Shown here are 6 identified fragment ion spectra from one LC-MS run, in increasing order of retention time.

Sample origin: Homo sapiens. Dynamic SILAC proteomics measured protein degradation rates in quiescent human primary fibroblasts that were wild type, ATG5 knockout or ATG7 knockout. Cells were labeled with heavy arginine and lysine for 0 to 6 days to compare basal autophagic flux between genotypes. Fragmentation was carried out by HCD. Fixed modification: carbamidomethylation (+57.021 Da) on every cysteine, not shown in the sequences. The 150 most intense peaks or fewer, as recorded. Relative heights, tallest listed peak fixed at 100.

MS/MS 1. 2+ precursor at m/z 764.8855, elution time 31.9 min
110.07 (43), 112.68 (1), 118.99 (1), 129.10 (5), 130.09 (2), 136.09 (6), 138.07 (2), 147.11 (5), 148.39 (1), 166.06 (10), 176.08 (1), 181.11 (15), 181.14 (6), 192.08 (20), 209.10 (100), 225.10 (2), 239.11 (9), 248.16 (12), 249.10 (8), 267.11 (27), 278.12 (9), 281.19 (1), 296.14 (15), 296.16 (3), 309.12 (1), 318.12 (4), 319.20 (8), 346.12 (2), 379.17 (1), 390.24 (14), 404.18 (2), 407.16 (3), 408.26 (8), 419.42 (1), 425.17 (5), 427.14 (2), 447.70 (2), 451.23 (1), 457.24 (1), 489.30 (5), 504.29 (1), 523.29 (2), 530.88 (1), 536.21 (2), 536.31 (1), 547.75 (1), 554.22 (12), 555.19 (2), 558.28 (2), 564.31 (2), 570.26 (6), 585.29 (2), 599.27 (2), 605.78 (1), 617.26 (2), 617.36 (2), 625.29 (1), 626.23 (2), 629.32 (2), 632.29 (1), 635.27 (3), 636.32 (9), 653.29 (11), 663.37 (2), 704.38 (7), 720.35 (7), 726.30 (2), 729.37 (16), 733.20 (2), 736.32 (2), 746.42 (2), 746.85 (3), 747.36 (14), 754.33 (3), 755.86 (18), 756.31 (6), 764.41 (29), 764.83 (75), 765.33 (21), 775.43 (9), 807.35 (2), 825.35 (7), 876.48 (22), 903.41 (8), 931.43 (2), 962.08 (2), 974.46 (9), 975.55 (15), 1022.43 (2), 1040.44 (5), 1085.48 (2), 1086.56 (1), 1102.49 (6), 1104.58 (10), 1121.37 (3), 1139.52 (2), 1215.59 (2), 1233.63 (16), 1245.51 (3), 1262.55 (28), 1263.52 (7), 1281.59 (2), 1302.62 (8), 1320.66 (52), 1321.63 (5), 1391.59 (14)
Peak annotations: 110.07 is Imm-H; 129.10 is y1-H2O+; 130.09 is y1-NH3+; 147.11 is y1+; 181.11 is a2+; 209.10 is b2+; 225.10 is internal HS; 248.16 is y2+; 278.12 is b3-H2O+; 296.14 is b3+; 319.20 is y3+; 346.12 is internal SEE; 390.24 is y4+; 404.18 is b8-H2O++; 407.16 is b4-H2O+; 425.17 is b4+; 447.70 is b9-H2O++; 489.30 is y5+; 536.21 is b5-H2O+; 554.22 is b5+; 570.26 is b11++; 605.78 is b12++; 617.36 is y6+; 625.29 is a6+; 632.29 is b13-H2O++; 635.27 is b6-H2O+; 653.29 is b6+; 704.38 is y7+; 720.35 is y14-H2O++; 729.37 is y14++; 736.32 is b7-H2O+; 754.33 is b7+; 775.43 is y8+; 807.35 is b8-H2O+; 825.35 is b8+; 876.48 is y9+; 975.55 is y10+; 1086.56 is y11-H2O+; 1104.58 is y11+; 1139.52 is b11+; 1233.63 is y12+; 1281.59 is b13+; 1320.66 is y13+
Likeliest peptide: AHSEEVTASQVAATK (confident, 99%)
Error: +2.3 ppm
Protein's organism: Homo sapiens

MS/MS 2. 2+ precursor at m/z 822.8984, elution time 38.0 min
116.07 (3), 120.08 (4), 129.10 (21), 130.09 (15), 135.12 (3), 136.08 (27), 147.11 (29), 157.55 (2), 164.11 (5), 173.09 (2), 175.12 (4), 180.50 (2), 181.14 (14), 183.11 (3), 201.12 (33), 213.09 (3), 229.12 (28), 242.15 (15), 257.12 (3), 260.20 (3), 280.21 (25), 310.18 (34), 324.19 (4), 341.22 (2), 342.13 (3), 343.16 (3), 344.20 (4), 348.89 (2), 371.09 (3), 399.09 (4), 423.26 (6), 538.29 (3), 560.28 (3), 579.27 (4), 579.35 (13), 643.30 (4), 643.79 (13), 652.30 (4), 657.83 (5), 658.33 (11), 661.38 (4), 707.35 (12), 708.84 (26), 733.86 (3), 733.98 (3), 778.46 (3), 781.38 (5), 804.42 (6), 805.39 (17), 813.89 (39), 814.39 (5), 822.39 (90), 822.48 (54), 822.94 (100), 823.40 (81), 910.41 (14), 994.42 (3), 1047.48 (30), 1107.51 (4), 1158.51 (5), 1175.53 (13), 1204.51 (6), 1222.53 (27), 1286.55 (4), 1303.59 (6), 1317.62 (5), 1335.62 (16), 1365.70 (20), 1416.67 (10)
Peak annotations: 129.10 is y1-H2O+; 130.09 is y1-NH3+; 136.08 is Imm-Y; 147.11 is y1+; 201.12 is a2+; 229.12 is b2+; 242.15 is internal LQ; 257.12 is internal QQ; 310.18 is y2+; 324.19 is b3-H2O+; 341.22 is internal VLQ; 423.26 is y3+; 538.29 is y4+; 579.27 is y9-H2O++; 643.30 is y10-H2O++; 643.79 is y10-NH3++; 652.30 is y10++; 708.84 is y11++; 781.38 is y6+; 813.89 is p-H2O++; 814.39 is p-H2O++ isotope; 910.41 is y7+; 1047.48 is y8+; 1107.51 is b9+; 1158.51 is y9-NH3+; 1175.53 is y9+; 1204.51 is b10-H2O+; 1222.53 is b10+; 1286.55 is y10-NH3+; 1303.59 is y10+; 1317.62 is b11-H2O+; 1335.62 is b11+; 1416.67 is y11+
Likeliest peptide: EVLQQHENEDIYK (confident, 99%)
Error: +1.9 ppm
Protein's organism: Homo sapiens

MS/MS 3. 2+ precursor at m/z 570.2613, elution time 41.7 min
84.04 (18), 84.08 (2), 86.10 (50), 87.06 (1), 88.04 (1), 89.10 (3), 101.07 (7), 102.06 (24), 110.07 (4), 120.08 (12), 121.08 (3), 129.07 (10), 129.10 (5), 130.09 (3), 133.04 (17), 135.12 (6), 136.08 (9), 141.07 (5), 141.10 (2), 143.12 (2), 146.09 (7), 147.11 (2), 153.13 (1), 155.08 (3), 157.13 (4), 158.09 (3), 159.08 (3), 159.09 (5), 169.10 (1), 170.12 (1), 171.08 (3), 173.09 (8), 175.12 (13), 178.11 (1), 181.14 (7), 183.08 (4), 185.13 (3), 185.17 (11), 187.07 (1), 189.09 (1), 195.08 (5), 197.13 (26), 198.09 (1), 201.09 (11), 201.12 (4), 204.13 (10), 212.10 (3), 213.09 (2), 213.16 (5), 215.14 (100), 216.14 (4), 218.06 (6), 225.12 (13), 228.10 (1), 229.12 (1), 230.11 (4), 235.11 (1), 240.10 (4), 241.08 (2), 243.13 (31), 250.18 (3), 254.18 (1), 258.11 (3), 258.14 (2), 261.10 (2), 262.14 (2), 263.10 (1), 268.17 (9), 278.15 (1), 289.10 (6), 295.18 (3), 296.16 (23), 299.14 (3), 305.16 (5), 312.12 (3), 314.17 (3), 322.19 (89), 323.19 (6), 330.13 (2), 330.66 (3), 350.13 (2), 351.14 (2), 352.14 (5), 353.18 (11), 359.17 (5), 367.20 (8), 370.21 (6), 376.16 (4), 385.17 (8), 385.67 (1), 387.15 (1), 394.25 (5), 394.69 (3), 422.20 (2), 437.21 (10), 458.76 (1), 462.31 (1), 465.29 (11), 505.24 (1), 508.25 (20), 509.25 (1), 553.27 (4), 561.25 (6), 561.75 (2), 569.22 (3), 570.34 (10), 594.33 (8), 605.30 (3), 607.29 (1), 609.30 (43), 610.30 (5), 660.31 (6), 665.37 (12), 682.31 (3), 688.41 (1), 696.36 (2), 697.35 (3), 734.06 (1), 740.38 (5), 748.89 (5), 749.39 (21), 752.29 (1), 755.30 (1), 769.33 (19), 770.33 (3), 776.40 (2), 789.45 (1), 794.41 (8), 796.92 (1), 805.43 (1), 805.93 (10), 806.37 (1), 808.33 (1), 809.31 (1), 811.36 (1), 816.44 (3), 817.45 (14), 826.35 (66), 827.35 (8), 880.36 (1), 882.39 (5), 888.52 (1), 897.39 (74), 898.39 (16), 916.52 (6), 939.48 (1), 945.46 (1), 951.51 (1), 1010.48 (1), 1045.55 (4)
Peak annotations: 84.04 is Imm-E-H2O; 86.10 is Imm-L/I; 88.04 is Imm-D; 101.07 is internal AG-CO; 102.06 is a1+; 120.08 is Imm-F; 121.08 is Imm-F isotope; 129.07 is internal AG; 133.04 is Imm-C(cam); 155.08 is internal TA-H2O; 157.13 is internal LA-CO; 158.09 is y1-NH3+; 159.08 is internal AD-CO; 173.09 is internal TA; 175.12 is y1+; 185.13 is internal LA; 187.07 is internal AD; 215.14 is a2+; 216.14 is a2+ isotope; 218.06 is internal GC; 225.12 is b2-H2O+; 235.11 is internal DF-CO; 243.13 is b2+; 263.10 is internal DF; 289.10 is internal AGC; 296.16 is b3-H2O+; 305.16 is y2-NH3+; 314.17 is b3+; 322.19 is y2+; 323.19 is y2+ isotope; 353.18 is b4-H2O+; 376.16 is y6-H2O++; 385.17 is y6++; 385.67 is y6++ isotope; 437.21 is y3+; 508.25 is y4+; 509.25 is y4+ isotope; 561.25 is p-H2O++; 561.75 is p-H2O++ isotope; 609.30 is y5+; 610.30 is y5+ isotope; 769.33 is y6+; 770.33 is y6+ isotope; 808.33 is y7-H2O+; 826.35 is y7+; 827.35 is y7+ isotope; 880.36 is y8-NH3+; 897.39 is y8+; 898.39 is y8+ isotope
Likeliest peptide: ELAGCTADFR (confident, 99%)
Error: +0.3 ppm
Protein's organism: Homo sapiens

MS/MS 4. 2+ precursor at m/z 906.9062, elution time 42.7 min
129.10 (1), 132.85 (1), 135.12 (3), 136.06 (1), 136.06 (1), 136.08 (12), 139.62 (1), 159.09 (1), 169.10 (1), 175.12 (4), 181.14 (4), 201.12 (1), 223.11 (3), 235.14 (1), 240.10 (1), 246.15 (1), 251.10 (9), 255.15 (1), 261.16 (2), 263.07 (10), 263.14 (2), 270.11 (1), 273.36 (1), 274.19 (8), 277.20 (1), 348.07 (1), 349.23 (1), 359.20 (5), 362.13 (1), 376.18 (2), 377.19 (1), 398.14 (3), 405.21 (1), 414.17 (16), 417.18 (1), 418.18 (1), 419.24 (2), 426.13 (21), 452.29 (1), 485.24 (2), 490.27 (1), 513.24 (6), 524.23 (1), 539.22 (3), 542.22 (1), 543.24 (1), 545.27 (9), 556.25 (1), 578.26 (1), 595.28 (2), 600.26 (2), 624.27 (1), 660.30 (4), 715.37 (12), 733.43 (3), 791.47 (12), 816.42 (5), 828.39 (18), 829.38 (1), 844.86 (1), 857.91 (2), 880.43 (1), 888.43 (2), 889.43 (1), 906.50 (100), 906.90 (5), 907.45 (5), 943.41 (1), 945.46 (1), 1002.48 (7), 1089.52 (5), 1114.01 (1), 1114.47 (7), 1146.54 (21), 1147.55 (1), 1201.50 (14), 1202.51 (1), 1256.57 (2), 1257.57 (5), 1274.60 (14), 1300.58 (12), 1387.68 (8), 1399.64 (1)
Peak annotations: 136.08 is Imm-Y; 175.12 is y1+; 263.07 is b2+; 274.19 is y2+; 362.13 is b3-CH4SO+; 398.14 is a3+; 405.21 is internal YLQ; 426.13 is b3+; 539.22 is b4+; 545.27 is y10++; 660.30 is b6-CH4SO+; 715.37 is y6+; 816.42 is y7+; 906.90 is p++; 945.46 is y8+; 1002.48 is y9+; 1089.52 is y10+; 1146.54 is y11+; 1147.55 is y11+ isotope; 1256.57 is y12-H2O+; 1257.57 is y12-NH3+; 1274.60 is y12+; 1387.68 is y13+
Likeliest peptide: M(ox)DYLQGSGETPQTDVR (confident, 99%)
Error: -1.0 ppm
Protein's organism: Homo sapiens

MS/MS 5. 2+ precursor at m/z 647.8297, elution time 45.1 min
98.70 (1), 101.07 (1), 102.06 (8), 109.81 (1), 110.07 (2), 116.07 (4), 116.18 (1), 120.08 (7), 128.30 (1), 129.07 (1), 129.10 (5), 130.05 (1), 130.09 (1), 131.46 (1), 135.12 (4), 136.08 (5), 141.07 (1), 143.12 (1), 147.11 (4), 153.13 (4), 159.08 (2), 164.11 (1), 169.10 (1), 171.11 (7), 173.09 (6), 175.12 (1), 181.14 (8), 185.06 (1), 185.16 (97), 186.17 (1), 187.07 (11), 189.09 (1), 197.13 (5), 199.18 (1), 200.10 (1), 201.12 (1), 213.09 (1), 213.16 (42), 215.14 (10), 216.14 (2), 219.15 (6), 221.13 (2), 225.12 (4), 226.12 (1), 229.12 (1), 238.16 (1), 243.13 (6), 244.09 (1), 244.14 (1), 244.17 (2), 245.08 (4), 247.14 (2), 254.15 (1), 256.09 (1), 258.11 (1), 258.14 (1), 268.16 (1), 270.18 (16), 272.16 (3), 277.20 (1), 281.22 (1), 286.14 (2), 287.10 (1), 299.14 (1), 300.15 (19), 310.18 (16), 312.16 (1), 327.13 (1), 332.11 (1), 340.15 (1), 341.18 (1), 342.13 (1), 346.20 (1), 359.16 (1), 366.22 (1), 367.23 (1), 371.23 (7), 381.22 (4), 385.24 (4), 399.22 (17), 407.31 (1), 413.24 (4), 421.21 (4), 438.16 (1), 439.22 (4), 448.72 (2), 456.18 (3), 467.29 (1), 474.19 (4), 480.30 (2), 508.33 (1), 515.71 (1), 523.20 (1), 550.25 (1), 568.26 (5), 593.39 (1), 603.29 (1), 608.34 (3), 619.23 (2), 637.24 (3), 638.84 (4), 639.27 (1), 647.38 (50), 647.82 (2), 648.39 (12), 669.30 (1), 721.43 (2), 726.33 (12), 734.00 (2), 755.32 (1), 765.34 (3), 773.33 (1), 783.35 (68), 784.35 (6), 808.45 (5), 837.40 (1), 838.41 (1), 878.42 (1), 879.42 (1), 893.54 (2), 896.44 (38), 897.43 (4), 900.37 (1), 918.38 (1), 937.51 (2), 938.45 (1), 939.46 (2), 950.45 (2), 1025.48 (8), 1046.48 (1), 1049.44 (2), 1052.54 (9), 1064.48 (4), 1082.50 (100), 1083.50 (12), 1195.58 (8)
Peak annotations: 102.06 is Imm-E; 129.10 is y1-H2O+; 130.09 is y1-NH3+; 136.08 is Imm-Y; 141.07 is internal GT-H2O; 143.12 is internal LG-CO; 147.11 is y1+; 159.08 is internal GT; 171.11 is internal LG; 185.16 is a2+; 186.17 is a2+ isotope; 187.07 is internal GE; 213.16 is b2+; 215.14 is internal EI-CO; 216.14 is internal EI-CO isotope; 225.12 is internal EI-H2O; 243.13 is internal EI; 244.14 is internal EI isotope; 270.18 is b3+; 300.15 is internal LGE; 310.18 is y2+; 371.23 is a4+; 381.22 is b4-H2O+; 399.22 is b4+; 413.24 is internal LGEI; 421.21 is y3-H2O+; 439.22 is y3+; 448.72 is y8++; 550.25 is y4-H2O+; 568.26 is y4+; 608.34 is b7-H2O+; 726.33 is y6+; 765.34 is y7-H2O+; 783.35 is y7+; 784.35 is y7+ isotope; 878.42 is y8-H2O+; 896.44 is y8+; 1025.48 is y9+; 1082.50 is y10+; 1083.50 is y10+ isotope; 1195.58 is y11+
Likeliest peptide: VLGEIGGTEEYK (confident, 99%)
Error: -0.3 ppm
Protein's organism: Homo sapiens

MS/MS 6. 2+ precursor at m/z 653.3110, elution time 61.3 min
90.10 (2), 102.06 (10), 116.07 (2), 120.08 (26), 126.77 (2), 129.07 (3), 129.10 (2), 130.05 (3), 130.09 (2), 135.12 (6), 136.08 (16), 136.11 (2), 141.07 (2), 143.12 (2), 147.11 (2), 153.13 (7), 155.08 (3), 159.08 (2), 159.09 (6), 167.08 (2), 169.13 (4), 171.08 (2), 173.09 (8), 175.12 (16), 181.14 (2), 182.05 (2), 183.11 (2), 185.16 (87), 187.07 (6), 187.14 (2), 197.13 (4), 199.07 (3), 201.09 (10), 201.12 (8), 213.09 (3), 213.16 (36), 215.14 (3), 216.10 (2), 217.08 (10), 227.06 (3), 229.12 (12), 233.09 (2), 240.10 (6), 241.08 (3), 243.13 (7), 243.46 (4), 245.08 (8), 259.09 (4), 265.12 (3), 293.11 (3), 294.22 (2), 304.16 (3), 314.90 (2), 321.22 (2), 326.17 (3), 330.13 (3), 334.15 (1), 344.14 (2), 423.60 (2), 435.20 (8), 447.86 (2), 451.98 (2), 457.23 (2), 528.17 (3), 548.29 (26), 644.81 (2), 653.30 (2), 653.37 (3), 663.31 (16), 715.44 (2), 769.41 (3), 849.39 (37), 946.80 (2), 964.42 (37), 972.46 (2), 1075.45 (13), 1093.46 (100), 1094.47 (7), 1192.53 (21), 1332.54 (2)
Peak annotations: 102.06 is Imm-E; 159.09 is Imm-W; 175.12 is y1+; 185.16 is a2+; 201.12 is internal VE-CO; 213.16 is b2+; 217.08 is internal ED-CO; 229.12 is internal VE; 245.08 is internal ED; 304.16 is y2+; 344.14 is internal VED; 435.20 is y3+; 457.23 is b4+; 548.29 is y4+; 663.31 is y5+; 849.39 is y6+; 964.42 is y7+; 1075.45 is y8-H2O+; 1093.46 is y8+; 1094.47 is y8+ isotope; 1192.53 is y9+
Likeliest peptide: IVEDWDLMER (confident, 99%)
Error: +0.3 ppm
Protein's organism: Homo sapiens